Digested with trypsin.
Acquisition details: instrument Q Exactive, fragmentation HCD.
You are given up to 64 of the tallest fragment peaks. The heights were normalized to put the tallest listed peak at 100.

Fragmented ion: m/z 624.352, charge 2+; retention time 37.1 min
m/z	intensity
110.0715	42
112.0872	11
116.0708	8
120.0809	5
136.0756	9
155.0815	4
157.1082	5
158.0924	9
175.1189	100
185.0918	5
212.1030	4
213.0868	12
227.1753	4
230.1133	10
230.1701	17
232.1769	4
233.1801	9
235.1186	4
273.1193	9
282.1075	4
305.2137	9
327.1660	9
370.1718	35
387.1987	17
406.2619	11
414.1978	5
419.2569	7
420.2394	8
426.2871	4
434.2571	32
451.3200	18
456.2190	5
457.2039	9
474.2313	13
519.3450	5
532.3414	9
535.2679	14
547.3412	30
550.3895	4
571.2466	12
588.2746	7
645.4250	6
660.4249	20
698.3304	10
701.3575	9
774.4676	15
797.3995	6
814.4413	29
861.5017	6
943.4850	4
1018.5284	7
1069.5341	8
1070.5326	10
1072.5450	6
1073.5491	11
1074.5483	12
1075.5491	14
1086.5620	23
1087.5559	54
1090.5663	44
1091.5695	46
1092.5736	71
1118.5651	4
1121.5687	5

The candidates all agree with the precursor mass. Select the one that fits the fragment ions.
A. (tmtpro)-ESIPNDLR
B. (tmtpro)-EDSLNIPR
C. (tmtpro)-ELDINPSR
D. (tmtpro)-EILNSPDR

D, namely (tmtpro)-EILNSPDR.

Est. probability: 99%
Peak labels: 112.0872 = imm R-NH3 | 157.1082 = y1-H2O | 158.0924 = y1-NH3 | 175.1189 = y1 | 273.1193 = y2-NH3 | 305.2137 = cleaved tag | 370.1718 = y3-NH3 | 387.1987 = y3 | 406.2619 = a1 | 434.2571 = b1 | 456.2190 = y4-H2O | 457.2039 = y4-NH3 | 474.2313 = y4 | 519.3450 = a2 | 547.3412 = b2 | 571.2466 = y5-NH3 | 588.2746 = y5 | 660.4249 = b3 | 701.3575 = y6 | 774.4676 = b4 | 814.4413 = y7 | 861.5017 = b5